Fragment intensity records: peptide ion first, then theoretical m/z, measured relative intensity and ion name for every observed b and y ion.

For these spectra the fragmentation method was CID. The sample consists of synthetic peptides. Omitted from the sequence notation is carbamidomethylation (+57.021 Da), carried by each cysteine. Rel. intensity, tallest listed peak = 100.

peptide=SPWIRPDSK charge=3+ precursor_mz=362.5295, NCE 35
147.113 2 y1
185.092 25 b2
234.145 58 y2
301.666 14 y5++
320.682 11 b5++
349.172 3 y3
369.208 3 b6++
371.171 5 b3
426.722 44 b7++
446.225 6 y4
451.248 100 y7++
470.238 9 b8++
484.255 2 b4
499.775 27 y8++

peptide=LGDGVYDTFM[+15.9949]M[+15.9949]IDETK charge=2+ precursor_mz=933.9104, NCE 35
286.140 4 b3
343.161 5 b4
377.203 5 y3
442.230 18 b5
492.230 26 y4
574.254 3 y9++
605.293 24 b6
713.299 9 y11++
720.320 26 b7
752.349 20 y6
762.833 5 y12++
791.344 8 y13++
821.368 11 b8
848.858 3 y14++
877.368 5 y15++
899.385 28 y7
968.436 4 b9
1046.453 29 y8
1115.471 5 b10
1147.501 53 y9
1262.528 77 y10
1375.591 22 b12
1425.591 100 y11
1490.618 12 b13
1524.660 3 y12
1581.681 2 y13
1619.660 10 b14
1696.708 2 y14
1720.708 5 b15

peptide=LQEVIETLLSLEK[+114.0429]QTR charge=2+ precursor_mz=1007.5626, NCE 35
371.193 4 b3
404.225 7 y3
470.261 6 b4
583.345 5 b5
646.363 30 y4
651.872 2 y10++
712.388 4 b6
772.936 2 y12++
775.406 47 y5
813.435 8 b7
822.470 3 y13++
869.983 1 b14++
886.991 8 y14++
888.490 34 y6
920.507 1 b15++
926.519 18 b8
951.021 25 y15++
975.522 100 y7
1039.603 11 b9
1088.606 59 y8
1126.635 6 b10
1201.690 20 y9
1239.719 3 b11
1302.738 23 y10
1368.762 5 b12
1431.780 27 y11
1544.864 17 y12
1610.900 5 b13
1643.933 3 y13
1738.958 5 b14
1772.975 3 y14
1840.006 3 b15

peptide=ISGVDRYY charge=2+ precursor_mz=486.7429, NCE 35
182.081 17 y1
201.123 29 b2
258.145 3 b3
345.145 3 y2
357.213 13 b4
358.174 2 y5++
386.685 5 y6++
396.206 18 b7++
430.201 7 y7++
472.240 3 b5
501.246 5 y3
616.273 45 y4
628.341 4 b6
715.341 6 y5
772.362 100 y6
791.405 27 b7
859.394 37 y7

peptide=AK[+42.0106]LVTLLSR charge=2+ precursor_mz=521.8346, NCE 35
175.119 4 y1
227.655 5 b4++
242.150 51 b2
244.663 1 y4++
262.151 22 y2
355.234 51 b3
375.235 18 y3
401.263 2 y7++
434.779 2 b8++
454.302 21 b4
486.316 9 y8++
488.319 14 y4
555.350 5 b5
589.367 46 y5
668.434 10 b6
688.435 72 y6
781.518 14 b7
801.519 100 y7
868.550 5 b8

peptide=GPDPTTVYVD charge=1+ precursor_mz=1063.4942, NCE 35
468.209 5 b5
569.257 6 b6
596.293 1 y5
668.325 72 b7
794.393 30 y7
831.388 57 b8
930.457 100 b9

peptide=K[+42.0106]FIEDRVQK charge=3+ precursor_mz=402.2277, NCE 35
147.113 17 y1
216.136 2 b3++
265.674 11 y4++
275.171 2 y2
318.181 22 b2
323.188 51 y5++
338.171 41 b5++
374.240 37 y3
387.709 23 y6++
416.222 6 b6++
431.265 13 b3
444.251 100 y7++
465.756 5 b7++
517.785 48 y8++
529.785 9 b8++
530.341 5 y4
560.308 12 b4
645.368 4 y5
675.335 4 b5
774.410 4 y6
930.504 2 b7